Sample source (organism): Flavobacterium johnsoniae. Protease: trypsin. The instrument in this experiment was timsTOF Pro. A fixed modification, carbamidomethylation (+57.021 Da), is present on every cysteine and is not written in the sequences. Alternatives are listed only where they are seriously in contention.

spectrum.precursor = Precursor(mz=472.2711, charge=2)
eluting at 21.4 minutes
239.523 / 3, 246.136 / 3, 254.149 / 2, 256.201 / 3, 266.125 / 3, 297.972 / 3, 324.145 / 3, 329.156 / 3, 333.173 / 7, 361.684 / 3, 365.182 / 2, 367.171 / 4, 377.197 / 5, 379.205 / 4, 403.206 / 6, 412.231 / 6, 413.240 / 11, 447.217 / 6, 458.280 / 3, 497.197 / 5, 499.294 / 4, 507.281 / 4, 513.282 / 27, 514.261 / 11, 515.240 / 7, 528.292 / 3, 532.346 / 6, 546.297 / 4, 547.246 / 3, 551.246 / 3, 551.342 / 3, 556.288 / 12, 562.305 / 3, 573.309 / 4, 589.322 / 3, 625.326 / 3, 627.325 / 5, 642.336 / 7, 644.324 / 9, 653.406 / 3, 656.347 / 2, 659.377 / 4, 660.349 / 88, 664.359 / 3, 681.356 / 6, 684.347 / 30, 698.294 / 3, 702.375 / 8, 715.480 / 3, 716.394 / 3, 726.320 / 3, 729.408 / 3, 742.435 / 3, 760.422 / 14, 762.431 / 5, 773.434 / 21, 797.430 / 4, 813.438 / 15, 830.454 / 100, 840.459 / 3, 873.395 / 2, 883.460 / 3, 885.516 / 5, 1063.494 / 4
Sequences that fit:
- IGIFTHQK (99%)
Chemical formula: C44H70N12O11; Theoretical neutral mass: 942.5287 Da; Precursor mass error: -1.1 ppm; Intensity explained: 48%; Bonds covered: 6 of 7; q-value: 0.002; Precursor neutral mass: 942.528 Da; Residues whose order the peaks leave open: H6-Q7
Fragment matches: 412.231: y3 +HQK, 513.282: y4 +T, 660.349: y5 +F, 773.434: y6 +I, 830.454: y7 +G, 797.430: b7, 642.336: y5-H2O, 256.201: a3, 266.125: HQ internal, 367.171: THQ internal